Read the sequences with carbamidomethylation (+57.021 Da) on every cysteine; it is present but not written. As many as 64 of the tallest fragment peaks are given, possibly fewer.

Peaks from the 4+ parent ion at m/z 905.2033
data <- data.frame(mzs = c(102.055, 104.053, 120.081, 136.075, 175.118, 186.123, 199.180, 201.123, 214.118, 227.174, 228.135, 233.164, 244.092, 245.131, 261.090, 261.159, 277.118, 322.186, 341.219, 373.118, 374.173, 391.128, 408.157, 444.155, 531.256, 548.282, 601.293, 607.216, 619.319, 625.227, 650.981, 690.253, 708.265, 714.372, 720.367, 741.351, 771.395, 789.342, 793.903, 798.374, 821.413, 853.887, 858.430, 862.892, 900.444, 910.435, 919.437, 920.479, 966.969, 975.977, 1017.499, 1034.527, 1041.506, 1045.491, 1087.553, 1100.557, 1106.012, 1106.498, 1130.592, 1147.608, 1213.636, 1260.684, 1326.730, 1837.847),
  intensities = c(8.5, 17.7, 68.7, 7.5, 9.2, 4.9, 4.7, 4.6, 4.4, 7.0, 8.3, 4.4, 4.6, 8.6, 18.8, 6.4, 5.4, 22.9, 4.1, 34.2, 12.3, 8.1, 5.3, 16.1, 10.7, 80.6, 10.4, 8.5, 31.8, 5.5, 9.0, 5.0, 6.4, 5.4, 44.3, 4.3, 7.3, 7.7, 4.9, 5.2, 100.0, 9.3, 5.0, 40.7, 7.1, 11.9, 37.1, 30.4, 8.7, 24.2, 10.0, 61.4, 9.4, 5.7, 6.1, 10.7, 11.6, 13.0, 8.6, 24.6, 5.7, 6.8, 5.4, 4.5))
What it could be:
#1 ENM[+15.9949]AYTVEGIRSDIEILMEFLLNVTTAPEFR (confidence 99%)
Molecular formula: C160H253N39O52S2
Precursor mass error: +1.3 ppm
Backbone bonds with an ion: 19 of 30
Species: Mus musculus
Measured neutral mass: 3616.784 Da
Fragment assignments: 102.06 -> a1, 104.05 -> imm M, 120.08 -> imm F, 136.08 -> imm Y, 175.12 -> y1, 186.12 -> NV-CO internal, 199.18 -> IL-CO internal, 201.12 -> TV internal, 214.12 -> NV internal, 227.17 -> IL internal, 228.14 -> LN internal, 233.16 -> FL-CO internal, 244.09 -> b2, 245.13 -> LM internal, 261.09 -> ME internal, 261.16 -> FL internal, 277.12 -> EF internal, 322.19 -> y2, 341.22 -> LLN internal, 373.12 -> b3-H2O, 374.17 -> LME internal, 391.13 -> b3, 408.16 -> MEF internal, 444.16 -> b4-H2O, 531.26 -> y4-NH3, 548.28 -> y4, 607.22 -> b5-H2O, 619.32 -> y5, 625.23 -> b5, 708.27 -> b6-H2O, 720.37 -> y6, 798.37 -> b14 2+, 821.41 -> y7, 853.89 -> b15-H2O 2+, 862.89 -> b15 2+, 910.44 -> b16-H2O 2+, 919.44 -> b16 2+, 920.48 -> y8, 966.97 -> b17-H2O 2+, 975.98 -> b17 2+, 1017.50 -> y9-NH3, 1034.53 -> y9, 1041.51 -> b18 2+, 1106.01 -> b19 2+, 1130.59 -> y10-NH3, 1147.61 -> y10, 1260.68 -> y11, 1837.85 -> b16

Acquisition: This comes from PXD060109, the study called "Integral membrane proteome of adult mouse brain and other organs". Taxonomy: Mus musculus. Sample details: genotype: wild type; material: heart; extract: integral membrane fraction (carbonate-extracted); time: adult. Proteins were subjected to digestion with trypsin.